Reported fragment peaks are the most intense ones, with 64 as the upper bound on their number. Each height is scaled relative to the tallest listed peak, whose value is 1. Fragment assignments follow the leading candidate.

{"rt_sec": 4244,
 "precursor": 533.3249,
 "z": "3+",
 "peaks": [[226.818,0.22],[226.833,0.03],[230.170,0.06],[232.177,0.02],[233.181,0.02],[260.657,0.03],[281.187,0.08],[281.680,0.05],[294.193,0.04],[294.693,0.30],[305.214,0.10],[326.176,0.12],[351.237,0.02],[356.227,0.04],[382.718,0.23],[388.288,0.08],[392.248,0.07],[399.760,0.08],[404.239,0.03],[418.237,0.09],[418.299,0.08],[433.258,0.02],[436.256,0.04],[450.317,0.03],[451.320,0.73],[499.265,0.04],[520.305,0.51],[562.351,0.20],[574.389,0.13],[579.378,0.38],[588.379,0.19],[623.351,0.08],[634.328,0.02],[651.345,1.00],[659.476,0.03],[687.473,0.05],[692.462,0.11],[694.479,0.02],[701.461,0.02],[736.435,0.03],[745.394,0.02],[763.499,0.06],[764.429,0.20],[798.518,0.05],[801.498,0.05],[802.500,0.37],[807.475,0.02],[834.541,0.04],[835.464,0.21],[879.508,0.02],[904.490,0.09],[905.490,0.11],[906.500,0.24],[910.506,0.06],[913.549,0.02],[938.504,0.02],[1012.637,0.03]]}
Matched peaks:
451.320 → y1
579.378 → y2
692.462 → y3
763.499 → y4
834.541 → y5
392.248 → b1
520.305 → b2
651.345 → b3
764.429 → b4
835.464 → b5
906.500 → b6
562.351 → y2-NH3
281.680 → y2-NH3^2
623.351 → a3
736.435 → a4
807.475 → a5
305.214 → whole tag
Plausible peptides:
- (+304.21)-SQMLAALQK(+304.21) (99%)
PTMs: a TMTpro tag on the N-terminus and a TMTpro tag on K9; Mass error: +0.6 ppm; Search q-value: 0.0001; Neutral mass: 1596.953 Da

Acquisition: This one is from Bdellovibrio bacteriovorus HD100. Cell pellets boiled in SDS/DTT, SP3 cleanup, trypsin digestion, TMTpro 18-plex labelling with pooled reference, high-pH reversed-phase prefractionation into 9 pools, nano-LC C18 DDA on Orbitrap with HCD. Conditions of this sample: strain: HD100 and K-12 MG1655; material: cell pellet; genotype: wild type; medium: Ca/HEPES buffer. Digestion was done with trypsin. What were the spectra measured on? Orbitrap Fusion Lumos.